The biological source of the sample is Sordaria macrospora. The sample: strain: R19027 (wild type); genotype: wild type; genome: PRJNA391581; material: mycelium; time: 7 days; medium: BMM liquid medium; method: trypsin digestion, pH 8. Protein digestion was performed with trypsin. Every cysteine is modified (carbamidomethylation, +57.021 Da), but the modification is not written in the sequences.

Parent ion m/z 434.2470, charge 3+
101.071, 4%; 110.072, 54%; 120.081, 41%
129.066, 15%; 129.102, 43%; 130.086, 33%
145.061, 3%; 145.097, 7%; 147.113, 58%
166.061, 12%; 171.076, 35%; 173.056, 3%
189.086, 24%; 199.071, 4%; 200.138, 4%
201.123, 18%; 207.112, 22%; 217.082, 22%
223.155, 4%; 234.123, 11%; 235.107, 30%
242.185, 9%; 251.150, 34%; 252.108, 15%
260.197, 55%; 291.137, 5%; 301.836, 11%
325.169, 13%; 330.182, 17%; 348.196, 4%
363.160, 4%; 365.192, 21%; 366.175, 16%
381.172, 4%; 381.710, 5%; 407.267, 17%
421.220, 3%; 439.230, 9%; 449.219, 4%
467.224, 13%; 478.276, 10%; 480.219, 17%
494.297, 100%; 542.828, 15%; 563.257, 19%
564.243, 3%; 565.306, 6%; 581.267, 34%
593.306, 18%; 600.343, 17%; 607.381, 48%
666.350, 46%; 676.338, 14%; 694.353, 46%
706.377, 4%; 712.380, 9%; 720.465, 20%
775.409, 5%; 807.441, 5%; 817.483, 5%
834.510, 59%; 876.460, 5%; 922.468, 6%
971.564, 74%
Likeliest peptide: TDLHNLLSFLK
ID confidence: almost certain
PTMs: none | Elemental formula: C60H97N15O17 | Precursor error: +0.4 ppm | Share of listed intensity explained: 81% | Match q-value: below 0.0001 | Protein's organism: Sordaria macrospora | Peptide ends: one end was not made by the enzyme | Stretches of unproven order: none
Ion assignments: {"494.30": "y4", "971.56": "y8", "834.51": "y7", "147.11": "y1", "260.20": "y2", "110.07": "Imm-H", "607.38": "y5", "694.35": "b6", "129.10": "y1-H2O", "120.08": "Imm-F", "251.15": "internal LH", "581.27": "b5", "130.09": "y1-NH3", "235.11": "internal SF", "189.09": "a2", "207.11": "internal SF-CO", "217.08": "b2", "365.19": "internal LHN", "720.47": "y6", "563.26": "b5-H2O", "201.12": "internal LS", "480.22": "internal DLHN", "407.27": "y3", "600.34": "y10(2+)", "366.18": "internal DLH", "542.83": "y9(2+)", "252.11": "internal HN", "676.34": "b6-H2O", "467.22": "b4", "478.28": "internal LHNL", "242.19": "y2-H2O", "439.23": "a4", "876.46": "b8-H2O", "291.14": "b5(2+)", "807.44": "b7", "817.48": "y7-NH3", "223.16": "internal LH-CO", "449.22": "b4-H2O", "199.07": "b2-H2O", "564.24": "b5-NH3"}